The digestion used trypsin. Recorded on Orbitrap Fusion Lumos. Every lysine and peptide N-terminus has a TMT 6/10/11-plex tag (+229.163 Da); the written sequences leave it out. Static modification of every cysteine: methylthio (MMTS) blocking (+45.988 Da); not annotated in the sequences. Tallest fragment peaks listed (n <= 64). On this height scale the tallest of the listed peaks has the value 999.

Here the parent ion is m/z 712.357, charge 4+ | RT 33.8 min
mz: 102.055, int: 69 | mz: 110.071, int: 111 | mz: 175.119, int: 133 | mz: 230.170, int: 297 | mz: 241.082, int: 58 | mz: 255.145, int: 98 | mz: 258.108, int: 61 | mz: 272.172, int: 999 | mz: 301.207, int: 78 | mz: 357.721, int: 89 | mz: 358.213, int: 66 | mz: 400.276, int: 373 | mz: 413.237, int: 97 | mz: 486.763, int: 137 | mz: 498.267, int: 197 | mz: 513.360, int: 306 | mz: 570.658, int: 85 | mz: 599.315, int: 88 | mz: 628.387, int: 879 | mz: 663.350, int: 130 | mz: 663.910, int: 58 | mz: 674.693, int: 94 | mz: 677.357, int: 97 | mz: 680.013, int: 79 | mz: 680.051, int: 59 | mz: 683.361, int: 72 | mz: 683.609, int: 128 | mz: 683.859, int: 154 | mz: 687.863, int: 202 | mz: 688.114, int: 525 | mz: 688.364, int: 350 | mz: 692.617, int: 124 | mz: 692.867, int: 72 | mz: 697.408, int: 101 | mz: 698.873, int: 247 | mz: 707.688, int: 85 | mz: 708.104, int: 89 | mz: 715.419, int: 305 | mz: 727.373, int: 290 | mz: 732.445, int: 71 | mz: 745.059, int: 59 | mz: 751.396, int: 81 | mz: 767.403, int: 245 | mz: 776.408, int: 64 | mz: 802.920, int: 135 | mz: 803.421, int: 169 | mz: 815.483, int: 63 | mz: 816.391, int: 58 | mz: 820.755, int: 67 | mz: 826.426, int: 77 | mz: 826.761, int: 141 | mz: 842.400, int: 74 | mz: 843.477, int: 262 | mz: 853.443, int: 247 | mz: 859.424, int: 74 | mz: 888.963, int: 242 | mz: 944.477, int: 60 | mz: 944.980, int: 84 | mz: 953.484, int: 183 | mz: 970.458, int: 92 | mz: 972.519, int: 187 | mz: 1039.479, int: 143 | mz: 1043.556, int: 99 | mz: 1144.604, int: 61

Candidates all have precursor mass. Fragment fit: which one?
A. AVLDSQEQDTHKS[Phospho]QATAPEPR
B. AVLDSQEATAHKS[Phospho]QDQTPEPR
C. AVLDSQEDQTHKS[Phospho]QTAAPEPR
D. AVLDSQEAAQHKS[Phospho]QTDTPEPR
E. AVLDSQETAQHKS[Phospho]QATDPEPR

Choice B, AVLDSQEATAHKS[Phospho]QDQTPEPR. Tally of matched b and y ions: 12 for A, 18 for B, 12 for C, 13 for D and 12 for E.

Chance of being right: 99%
Ion assignments:
y2 272.172
b4 628.387
prec-H3PO4++++ M+1 688.114
b2 400.276
prec-H3PO4++++ M+2 688.364
b3 513.360
b5 715.419
intact tag 230.170
y6 727.373
b6 843.477
y10-H3PO4++ 698.873
y13-H3PO4++ 853.443
y11-H3PO4++ 767.403
y14-H3PO4++ 888.963
prec-H3PO4++++ 687.863
y4 498.267
b7 972.519
y15-H3PO4++ 953.484
y12-H3PO4++ M+1 803.421
y9-H3PO4 1039.479
y12-H3PO4++ 802.920
y1 175.119
immonium H 110.071
b5-H2O 697.408
b8 1043.556
y2-NH3 255.145
y8 970.458
prec-NH3++++ 708.104
y5 599.315
b12+++ 570.658
b1 301.207
y7 842.400
immonium E 102.055
a6 815.483
int. QE 258.108
b9 1144.604
y11++ 816.391